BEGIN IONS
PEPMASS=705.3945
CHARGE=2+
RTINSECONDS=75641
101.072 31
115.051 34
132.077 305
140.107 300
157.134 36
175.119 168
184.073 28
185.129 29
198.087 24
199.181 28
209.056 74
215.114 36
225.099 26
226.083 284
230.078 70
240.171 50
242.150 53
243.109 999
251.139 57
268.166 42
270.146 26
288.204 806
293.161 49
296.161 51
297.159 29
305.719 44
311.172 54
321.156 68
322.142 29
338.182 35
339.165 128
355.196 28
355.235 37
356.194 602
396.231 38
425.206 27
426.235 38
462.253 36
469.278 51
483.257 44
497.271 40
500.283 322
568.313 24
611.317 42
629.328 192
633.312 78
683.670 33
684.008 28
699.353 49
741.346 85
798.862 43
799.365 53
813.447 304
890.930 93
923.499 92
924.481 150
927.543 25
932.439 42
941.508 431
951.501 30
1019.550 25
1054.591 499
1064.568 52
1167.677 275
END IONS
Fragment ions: 175.119: y1, 288.204: y2, 500.283: y4, 629.328: y5, 813.447: y6, 941.508: y7, 1054.591: y8, 1167.677: y9, 243.109: b2, 356.194: b3, 469.278: b4, 483.257: y4-NH3, 611.317: y5-H2O, 923.499: y7-H2O, 924.481: y7-NH3, 462.253: y7-H2O 2+, 225.099: b2-H2O, 226.083: b2-NH3, 338.182: b3-H2O, 339.165: b3-NH3, 215.114: a2, 242.150: QL internal, 355.235: QLL internal, 101.072: imm. Q
Best match: NQLLQK[Propionyl]EPDLR (90%)
Mods: propionylation on K6 | Calculated mass: 1408.7674 Da | Precursor mass error: +5.0 ppm | Protein match: Secretogranin-2 (SCG2, P13521) | Position in protein: 33-43 | Observed mass: 1408.774 Da | Stretches of unproven order: N1-Q2, P8-D9

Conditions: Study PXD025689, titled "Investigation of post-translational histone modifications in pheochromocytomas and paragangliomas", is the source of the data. The sample derives from Homo sapiens. Experimental condition: extract: histone enrichment, propionylation and phenyl isocyanate derivatisation. The digest was prepared with trypsin. Run on Q Exactive HF.